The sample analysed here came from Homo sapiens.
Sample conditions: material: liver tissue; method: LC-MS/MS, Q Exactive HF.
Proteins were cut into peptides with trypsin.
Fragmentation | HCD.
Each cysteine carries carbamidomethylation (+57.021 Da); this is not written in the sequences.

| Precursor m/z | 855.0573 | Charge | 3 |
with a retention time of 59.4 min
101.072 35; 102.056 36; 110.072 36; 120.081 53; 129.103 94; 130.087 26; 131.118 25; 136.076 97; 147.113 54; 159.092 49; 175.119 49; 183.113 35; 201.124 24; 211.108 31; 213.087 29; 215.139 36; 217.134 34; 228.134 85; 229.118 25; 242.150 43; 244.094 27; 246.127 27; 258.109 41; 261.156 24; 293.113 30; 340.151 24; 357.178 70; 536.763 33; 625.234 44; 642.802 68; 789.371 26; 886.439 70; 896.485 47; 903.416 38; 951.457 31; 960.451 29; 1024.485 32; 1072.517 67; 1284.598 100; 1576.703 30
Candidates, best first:
  LNECLQEVYEPDWPGRDEANK as its M+1 isotope (prob. 90%)
Molecular formula: C110H164N30O39S | Calculated monoisotopic mass: 2561.1493 Da | Species: Homo sapiens
Assigned peaks:
  101.07 Imm-Q
  102.06 Imm-E
  129.10 y1-H2O
  130.09 y1-NH3
  136.08 Imm-Y
  147.11 y1
  159.09 Imm-W
  201.12 int EV-CO
  211.11 b2-NH3
  213.09 int PD
  228.13 b2
  229.12 int EV
  242.15 int LQ
  244.09 int NE
  258.11 int QE
  261.16 y2
  293.11 int YE
  340.15 b3-NH3
  357.18 b3
  536.76 y9++
  642.80 y11++
  886.44 y8
  1072.52 y9
  1284.60 y11
  1576.70 y13